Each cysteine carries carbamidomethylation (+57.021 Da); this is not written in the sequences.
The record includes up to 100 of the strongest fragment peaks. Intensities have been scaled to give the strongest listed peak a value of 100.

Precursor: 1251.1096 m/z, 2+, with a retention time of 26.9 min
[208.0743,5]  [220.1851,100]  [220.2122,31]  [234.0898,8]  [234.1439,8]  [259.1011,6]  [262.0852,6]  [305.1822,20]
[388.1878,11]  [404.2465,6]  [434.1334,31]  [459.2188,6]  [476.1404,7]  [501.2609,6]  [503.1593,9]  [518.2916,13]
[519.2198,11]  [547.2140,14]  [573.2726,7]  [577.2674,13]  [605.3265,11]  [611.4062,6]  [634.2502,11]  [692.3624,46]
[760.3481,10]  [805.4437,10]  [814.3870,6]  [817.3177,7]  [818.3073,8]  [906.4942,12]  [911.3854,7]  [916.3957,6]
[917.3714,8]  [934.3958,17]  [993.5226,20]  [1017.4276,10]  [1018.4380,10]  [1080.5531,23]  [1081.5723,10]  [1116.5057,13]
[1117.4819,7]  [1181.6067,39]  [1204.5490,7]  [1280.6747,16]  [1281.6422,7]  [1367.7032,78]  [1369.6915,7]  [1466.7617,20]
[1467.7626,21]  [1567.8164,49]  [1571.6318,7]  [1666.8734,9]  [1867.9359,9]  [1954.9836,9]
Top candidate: [Carbamyl]-MSGDLSSNVTVSVTSSTISSNVASK [favoured, 65%]
Fragment annotation: 1367.7032 y14, 1567.8164 y16, 692.3624 y7, 1181.6067 y12, 434.1334 b4, 1080.5531 y11, 1467.7626 y15 iso1, 1466.7617 y15, 305.1822 y3, 993.5226 y10, 934.3958 b9, 1280.6747 y13, 547.2140 b5, 1116.5057 b11-18, 518.2916 y5, 906.4942 y9, 605.3265 y6, 634.2502 b6, 519.2198 a5, 805.4437 y8, 1018.4380 b10-18 iso1, 1017.4276 b10-18, 1954.9836 y20, 1666.8734 y17, 1867.9359 y19, 917.3714 b9-17, 818.3073 b8-17, 234.0898 a2, 234.1439 y2, 1117.4819 b11-17, 817.3177 b8-18, 262.0852 b2, 404.2465 y4, 916.3957 b9-18, 501.2609 y5-17

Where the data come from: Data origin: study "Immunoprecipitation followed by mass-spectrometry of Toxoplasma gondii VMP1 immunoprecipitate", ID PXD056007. Source species: Toxoplasma gondii RH. The study identifies interaction partners of the Toxoplasma gondii protein VMP1. Anti-HA immunoprecipitates from parasites expressing auxin-degradable, HA-tagged VMP1 (not treated with auxin) were compared with immunoprecipitates from the untagged parental line, in three experiments each. Sample conditions: strain: RH TIR1; material: tachyzoites grown in human foreskin fibroblasts; genotype: VMP1 auxin-inducible degron, HA-tagged; treatment: no auxin (IAA); time: 48 h post-infection; extract: anti-HA immunoprecipitate. Proteolysis was carried out with trypsin. Tandem mass spectra were obtained on Q Exactive HF by means of HCD fragmentation.